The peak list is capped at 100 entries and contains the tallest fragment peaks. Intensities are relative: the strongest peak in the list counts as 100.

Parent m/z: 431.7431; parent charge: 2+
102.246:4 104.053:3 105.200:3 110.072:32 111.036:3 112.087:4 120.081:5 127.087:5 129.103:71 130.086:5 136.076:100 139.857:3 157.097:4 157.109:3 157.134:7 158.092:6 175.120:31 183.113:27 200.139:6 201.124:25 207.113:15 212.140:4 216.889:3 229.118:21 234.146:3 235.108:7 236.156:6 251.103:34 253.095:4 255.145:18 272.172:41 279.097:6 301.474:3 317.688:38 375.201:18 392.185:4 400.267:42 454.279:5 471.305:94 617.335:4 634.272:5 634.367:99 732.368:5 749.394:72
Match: LDYAKPR (99%)
Modifications: none; Elemental formula: C39H63N11O11; Theoretical neutral mass: 861.4709 Da; Precursor mass error: +0.9 ppm; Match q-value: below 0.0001; Protein: Nuclear localization sequence binding protein (NCU03092, Q7SCZ4); Residues: 357-363; Species: Neurospora crassa; Order taken from the database: none
Fragment annotation: 112.087: R-17 immonium, 136.076: Y immonium, 157.109: y_1-18, 158.092: y_1-17, 175.120: y_1, 200.139: internal AK, 201.124: a_2, 207.113: internal YA-28, 229.118: b_2, 235.108: internal YA, 236.156: y_4^2, 251.103: internal DY-28, 255.145: y_2-17, 272.172: y_2, 279.097: internal DY, 317.688: y_5^2, 375.201: y_6^2, 392.185: b_3, 400.267: y_3, 454.279: y_4-17, 471.305: y_4, 617.335: y_5-17, 634.367: y_5, 732.368: y_6-17, 749.394: y_6

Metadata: The sample is from Neurospora crassa. Sample details: strain: FGSC 2489; genotype: wild type; medium: Vogel's salts, pre-grown on 2% sucrose; treatment: D-galacturonic acid + L-rhamnose; dose: 1 mM each; time: 2 minute. The proteins were cleaved with trypsin. The mass spectrometer used for acquisition was Q Exactive.